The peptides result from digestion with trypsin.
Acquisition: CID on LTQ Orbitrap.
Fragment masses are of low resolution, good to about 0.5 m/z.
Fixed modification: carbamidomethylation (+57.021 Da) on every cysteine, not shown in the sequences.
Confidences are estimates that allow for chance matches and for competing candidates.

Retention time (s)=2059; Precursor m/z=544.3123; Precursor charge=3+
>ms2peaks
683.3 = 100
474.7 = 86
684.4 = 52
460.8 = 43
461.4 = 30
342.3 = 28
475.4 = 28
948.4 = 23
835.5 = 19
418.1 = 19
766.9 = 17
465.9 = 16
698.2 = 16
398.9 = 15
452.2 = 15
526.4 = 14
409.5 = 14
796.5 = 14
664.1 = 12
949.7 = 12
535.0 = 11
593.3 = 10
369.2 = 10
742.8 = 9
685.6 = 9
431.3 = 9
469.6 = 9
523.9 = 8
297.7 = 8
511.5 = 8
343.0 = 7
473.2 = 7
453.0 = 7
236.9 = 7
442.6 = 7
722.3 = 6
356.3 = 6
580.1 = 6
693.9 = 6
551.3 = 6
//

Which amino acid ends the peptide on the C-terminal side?
Lysine, written K.

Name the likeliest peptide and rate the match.
VHKLDELLPLYYK (0.99)

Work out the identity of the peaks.
683.3 [y5]; 474.7 [b8^2+]; 684.4 [y5 isotope]; 342.3 [y5^2+]; 948.4 [b8]; 835.5 [b7]; 418.1 [b7^2+]; 766.9 [y12^2+]; 465.9 [b8-H2O^2+ or y11^3+]; 698.2 [y11^2+]; 398.9 [y6^2+]; 796.5 [y6]; 593.3 [b5]; 742.8 [b12^2+]; 473.2 [y3]; 722.3 [b6]; 580.1 [b10^2+]

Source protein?
Aldehyde ferredoxin oxidoreductase family protein (ydhV_3, A0A1F2PH26, Acetobacterium wieringae), residues 566 to 578 (not unique: other genes encoding it, 1).

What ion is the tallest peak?
m/z 683.3 is identified as y5, representing the last 5 residues (PLYYK), charge 1+.